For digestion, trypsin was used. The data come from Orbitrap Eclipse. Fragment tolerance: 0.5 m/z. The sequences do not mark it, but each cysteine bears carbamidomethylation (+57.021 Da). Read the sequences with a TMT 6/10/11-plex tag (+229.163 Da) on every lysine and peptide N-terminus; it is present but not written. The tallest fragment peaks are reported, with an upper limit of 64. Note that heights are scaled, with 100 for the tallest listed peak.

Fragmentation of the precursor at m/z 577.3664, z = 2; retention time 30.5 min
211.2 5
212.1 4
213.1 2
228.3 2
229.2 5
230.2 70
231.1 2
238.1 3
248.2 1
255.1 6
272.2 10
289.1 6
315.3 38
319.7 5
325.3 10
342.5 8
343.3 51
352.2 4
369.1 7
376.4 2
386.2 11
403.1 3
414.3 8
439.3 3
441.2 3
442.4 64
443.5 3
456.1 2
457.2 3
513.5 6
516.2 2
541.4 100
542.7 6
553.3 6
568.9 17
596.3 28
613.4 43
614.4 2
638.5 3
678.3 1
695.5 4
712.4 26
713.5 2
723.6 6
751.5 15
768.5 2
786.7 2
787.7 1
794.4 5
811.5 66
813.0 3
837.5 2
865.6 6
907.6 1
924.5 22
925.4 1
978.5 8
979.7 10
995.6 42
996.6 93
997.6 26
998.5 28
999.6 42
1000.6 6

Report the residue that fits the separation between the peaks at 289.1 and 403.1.
Observed difference: 114.0. Matching residue: asparagine (N). Residue mass: 114.0.

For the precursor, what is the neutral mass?
With 1.00728 as the proton mass, (m/z − 1.00728) × 2 = 1152.718 Da.

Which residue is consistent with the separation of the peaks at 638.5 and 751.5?
Measured gap 113.0 versus residue mass 113.1: a match to leucine or isoleucine (L/I).

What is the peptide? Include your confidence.
IVVPLNNR
Chance of being right: 99%

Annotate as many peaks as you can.
289.1  y2 +NR
403.1  y3 +N
613.4  y5 +PL
712.4  y6 +V
811.5  y7 +V
343.3  b1 +I
442.4  b2 +V
541.4  b3 +V
638.5  b4 +P
751.5  b5 +L
865.6  b6 +N
979.7  b7 +N
272.2  y2-NH3
386.2  y3-NH3
596.3  y5-NH3
695.5  y6-NH3
794.4  y7-NH3
315.3  a1
414.3  a2
513.5  a3
723.6  a5
443.5  b2 M+1
614.4  y5 M+1
713.5  y6 M+1